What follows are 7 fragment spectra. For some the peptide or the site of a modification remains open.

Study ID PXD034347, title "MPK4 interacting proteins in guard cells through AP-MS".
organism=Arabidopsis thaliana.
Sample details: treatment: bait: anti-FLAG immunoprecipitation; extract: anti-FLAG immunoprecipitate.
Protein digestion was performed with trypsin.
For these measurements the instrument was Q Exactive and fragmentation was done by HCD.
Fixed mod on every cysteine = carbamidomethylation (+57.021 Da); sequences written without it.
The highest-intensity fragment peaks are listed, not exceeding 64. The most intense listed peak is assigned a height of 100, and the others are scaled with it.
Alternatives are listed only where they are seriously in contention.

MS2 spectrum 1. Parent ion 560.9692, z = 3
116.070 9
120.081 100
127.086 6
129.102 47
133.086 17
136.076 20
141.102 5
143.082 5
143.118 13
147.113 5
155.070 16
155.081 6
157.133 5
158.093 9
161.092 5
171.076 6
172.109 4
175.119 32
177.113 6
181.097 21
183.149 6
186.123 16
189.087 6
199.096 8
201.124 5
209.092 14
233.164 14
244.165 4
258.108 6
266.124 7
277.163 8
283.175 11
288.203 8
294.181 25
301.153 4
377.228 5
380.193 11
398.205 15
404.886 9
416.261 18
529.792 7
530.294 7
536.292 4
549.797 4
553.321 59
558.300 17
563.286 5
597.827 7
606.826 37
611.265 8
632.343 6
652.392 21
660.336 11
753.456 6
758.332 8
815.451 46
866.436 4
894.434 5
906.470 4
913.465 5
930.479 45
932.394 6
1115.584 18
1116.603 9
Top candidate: no confident match

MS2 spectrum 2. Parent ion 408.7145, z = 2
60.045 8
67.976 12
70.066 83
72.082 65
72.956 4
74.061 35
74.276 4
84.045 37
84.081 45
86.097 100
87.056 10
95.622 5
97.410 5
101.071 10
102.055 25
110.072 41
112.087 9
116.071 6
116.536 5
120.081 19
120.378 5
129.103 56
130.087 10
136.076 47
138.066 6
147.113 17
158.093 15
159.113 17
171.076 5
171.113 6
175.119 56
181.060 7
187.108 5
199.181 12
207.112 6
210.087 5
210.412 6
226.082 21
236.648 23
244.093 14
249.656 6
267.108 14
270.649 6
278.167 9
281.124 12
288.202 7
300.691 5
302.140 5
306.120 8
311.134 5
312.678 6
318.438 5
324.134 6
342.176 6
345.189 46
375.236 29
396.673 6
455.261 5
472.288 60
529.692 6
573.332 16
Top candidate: ENTPSLR
Chance of being right: 85%
Modifications: none
Error: +0.9 ppm
Bonds covered: 5 of 6
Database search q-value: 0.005
Residues whose order the peaks leave open: E1-N2
Peaks accounted for:
60.045 8 immonium S
67.976 12 n/a
70.066 83 immonium P
72.082 65 n/a
72.956 4 n/a
74.061 35 immonium T
74.276 4 n/a
84.045 37 immonium E-H2O
84.081 45 n/a
86.097 100 immonium L/I
87.056 10 immonium N
95.622 5 n/a
97.410 5 n/a
101.071 10 n/a
102.055 25 a1
110.072 41 n/a
112.087 9 immonium R-NH3
116.071 6 n/a
116.536 5 n/a
120.081 19 n/a
120.378 5 n/a
129.103 56 n/a
130.087 10 n/a
136.076 47 n/a
138.066 6 n/a
147.113 17 n/a
158.093 15 y1-NH3
159.113 17 n/a
171.076 5 n/a
171.113 6 n/a
175.119 56 y1
181.060 7 n/a
187.108 5 n/a
199.181 12 n/a
207.112 6 n/a
210.087 5 n/a
210.412 6 n/a
226.082 21 b2-H2O
236.648 23 y4++
244.093 14 b2
249.656 6 n/a
267.108 14 n/a
270.649 6 n/a
278.167 9 y5-H2O++
281.124 12 n/a
288.202 7 y2
300.691 5 n/a
302.140 5 n/a
306.120 8 n/a
311.134 5 n/a
312.678 6 n/a
318.438 5 n/a
324.134 6 n/a
342.176 6 n/a
345.189 46 n/a
375.236 29 y3
396.673 6 n/a
455.261 5 y4-NH3
472.288 60 y4
529.692 6 n/a
573.332 16 y5

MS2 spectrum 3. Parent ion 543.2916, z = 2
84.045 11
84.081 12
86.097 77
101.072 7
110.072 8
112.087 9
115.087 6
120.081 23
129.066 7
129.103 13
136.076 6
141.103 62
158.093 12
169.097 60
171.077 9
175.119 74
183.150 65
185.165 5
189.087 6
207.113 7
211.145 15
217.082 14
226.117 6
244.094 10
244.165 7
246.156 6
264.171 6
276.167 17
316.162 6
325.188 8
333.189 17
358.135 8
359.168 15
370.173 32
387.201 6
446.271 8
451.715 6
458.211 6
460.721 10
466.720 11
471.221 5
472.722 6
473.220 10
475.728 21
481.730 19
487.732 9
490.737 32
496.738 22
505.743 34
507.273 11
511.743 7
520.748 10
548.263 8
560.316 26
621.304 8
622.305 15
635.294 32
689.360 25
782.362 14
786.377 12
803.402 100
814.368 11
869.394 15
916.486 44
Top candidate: none found

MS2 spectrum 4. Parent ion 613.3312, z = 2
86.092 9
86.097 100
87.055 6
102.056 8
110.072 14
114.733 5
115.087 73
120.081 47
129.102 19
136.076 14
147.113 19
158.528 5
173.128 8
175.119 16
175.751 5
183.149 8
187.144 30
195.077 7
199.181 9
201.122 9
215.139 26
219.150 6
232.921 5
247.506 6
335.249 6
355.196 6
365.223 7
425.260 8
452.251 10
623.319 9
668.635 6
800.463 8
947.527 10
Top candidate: unknown

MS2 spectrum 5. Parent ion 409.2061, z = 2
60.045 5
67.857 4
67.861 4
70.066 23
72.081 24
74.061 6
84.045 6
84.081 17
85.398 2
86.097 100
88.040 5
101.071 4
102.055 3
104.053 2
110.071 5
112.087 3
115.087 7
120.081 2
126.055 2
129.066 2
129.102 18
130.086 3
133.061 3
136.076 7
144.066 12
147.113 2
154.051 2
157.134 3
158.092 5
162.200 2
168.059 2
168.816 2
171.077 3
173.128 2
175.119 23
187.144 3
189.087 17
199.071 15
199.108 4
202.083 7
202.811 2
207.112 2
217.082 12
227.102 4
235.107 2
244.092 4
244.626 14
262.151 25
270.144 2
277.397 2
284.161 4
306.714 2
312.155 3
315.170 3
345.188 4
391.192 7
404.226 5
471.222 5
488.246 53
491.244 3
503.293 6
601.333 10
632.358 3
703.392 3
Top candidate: not identified

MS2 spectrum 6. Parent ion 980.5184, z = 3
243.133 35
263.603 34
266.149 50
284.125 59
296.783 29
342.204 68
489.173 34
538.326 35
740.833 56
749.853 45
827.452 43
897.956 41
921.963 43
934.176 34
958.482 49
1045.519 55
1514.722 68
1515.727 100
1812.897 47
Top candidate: no reliable match

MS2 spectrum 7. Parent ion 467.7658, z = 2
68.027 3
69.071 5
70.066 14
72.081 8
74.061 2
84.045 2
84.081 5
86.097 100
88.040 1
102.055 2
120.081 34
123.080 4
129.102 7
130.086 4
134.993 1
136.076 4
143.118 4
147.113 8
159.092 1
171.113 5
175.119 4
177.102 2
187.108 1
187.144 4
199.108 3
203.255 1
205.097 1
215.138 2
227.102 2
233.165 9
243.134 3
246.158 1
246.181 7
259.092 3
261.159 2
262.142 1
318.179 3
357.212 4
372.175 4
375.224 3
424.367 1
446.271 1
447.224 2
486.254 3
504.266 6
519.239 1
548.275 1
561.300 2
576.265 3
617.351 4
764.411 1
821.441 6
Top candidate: [+42.0106]-FKLEEVK
Chance of being right: 80%
Peaks accounted for:
68.027 3 n/a
69.071 5 n/a
70.066 14 n/a
72.081 8 immonium V
74.061 2 n/a
84.045 2 immonium E-H2O
84.081 5 immonium K-NH3
86.097 100 immonium L/I
88.040 1 n/a
102.055 2 immonium E
120.081 34 immonium F
123.080 4 n/a
129.102 7 y1-H2O
130.086 4 y1-NH3
134.993 1 n/a
136.076 4 n/a
143.118 4 n/a
147.113 8 y1
159.092 1 n/a
171.113 5 n/a
175.119 4 n/a
177.102 2 n/a
187.108 1 n/a
187.144 4 n/a
199.108 3 n/a
203.255 1 n/a
205.097 1 n/a
215.138 2 internal LE-CO
227.102 2 n/a
233.165 9 n/a
243.134 3 internal LE
246.158 1 n/a
246.181 7 y2
259.092 3 internal EE
261.159 2 n/a
262.142 1 n/a
318.179 3 b2
357.212 4 y3-H2O
372.175 4 internal LEE
375.224 3 y3
424.367 1 n/a
446.271 1 n/a
447.224 2 n/a
486.254 3 y4-H2O
504.266 6 y4
519.239 1 n/a
548.275 1 n/a
561.300 2 n/a
576.265 3 n/a
617.351 4 y5
764.411 1 n/a
821.441 6 n/a